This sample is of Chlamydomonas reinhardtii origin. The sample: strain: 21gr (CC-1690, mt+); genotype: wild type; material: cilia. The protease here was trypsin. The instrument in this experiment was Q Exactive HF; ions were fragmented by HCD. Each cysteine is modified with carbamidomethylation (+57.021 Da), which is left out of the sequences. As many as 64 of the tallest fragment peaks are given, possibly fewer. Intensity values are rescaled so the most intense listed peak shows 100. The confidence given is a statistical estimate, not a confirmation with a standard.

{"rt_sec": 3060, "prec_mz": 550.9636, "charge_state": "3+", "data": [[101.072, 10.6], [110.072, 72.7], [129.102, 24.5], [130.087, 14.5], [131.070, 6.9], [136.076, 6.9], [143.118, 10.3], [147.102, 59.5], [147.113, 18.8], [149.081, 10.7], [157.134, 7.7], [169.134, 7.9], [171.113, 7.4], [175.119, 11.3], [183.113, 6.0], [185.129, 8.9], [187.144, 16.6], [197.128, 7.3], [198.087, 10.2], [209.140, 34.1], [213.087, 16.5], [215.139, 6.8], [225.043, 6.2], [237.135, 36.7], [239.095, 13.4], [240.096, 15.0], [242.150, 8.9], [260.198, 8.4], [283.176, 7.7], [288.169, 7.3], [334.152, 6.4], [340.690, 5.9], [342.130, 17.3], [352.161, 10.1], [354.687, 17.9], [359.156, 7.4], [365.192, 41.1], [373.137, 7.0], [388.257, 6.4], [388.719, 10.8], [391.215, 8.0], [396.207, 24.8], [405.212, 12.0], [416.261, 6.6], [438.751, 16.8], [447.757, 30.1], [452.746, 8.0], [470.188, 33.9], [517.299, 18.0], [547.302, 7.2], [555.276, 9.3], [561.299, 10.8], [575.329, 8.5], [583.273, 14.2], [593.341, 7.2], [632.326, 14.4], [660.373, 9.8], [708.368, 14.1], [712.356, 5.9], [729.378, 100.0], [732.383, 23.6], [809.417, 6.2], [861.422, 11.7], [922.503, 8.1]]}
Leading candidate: HVDKLDTLPDEQLK
Confidence: 99%
Molecular formula: C72H119N19O25
Monoisotopic mass: 1649.8625 Da
Precursor error: +3.9 ppm
Share of listed intensity explained: 65%
Backbone bonds with an ion: 11 of 13
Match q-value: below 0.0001
Source protein: EF-hand domain-containing protein (CHLRE_01g034550v5, A0A2K3E6Z0)
Location: 19-32
Protein's organism: Chlamydomonas reinhardtii
Precursor neutral mass: 1649.869 Da
Fragment assignments:
- y6, 729.378
- imm(H), 110.072
- y6++, 365.192
- b2, 237.135
- a2, 209.140
- int PDEQ, 470.188
- b7-H2O++, 396.207
- y1-H2O, 129.102
- y1, 147.113
- y4, 517.299
- b6++, 354.687
- int PDE, 342.130
- int TL-CO, 187.144
- int PD, 213.087
- y1-NH3, 130.087
- y5, 632.326
- int PDEQL, 583.273
- b6, 708.368
- b7++, 405.212
- imm(Q), 101.072
- b3, 352.161
- int QL, 242.150
- b5-H2O, 575.329
- y2, 260.198
- b8, 922.503
- b8-H2O++, 452.746
- int TL-H2O, 197.128
- b5-H2O++, 288.169
- b5, 593.341
- int DEQ, 373.137
- int TL, 215.139
- b3-H2O, 334.152
- y3, 388.257
- b7, 809.417
- y6-NH3, 712.356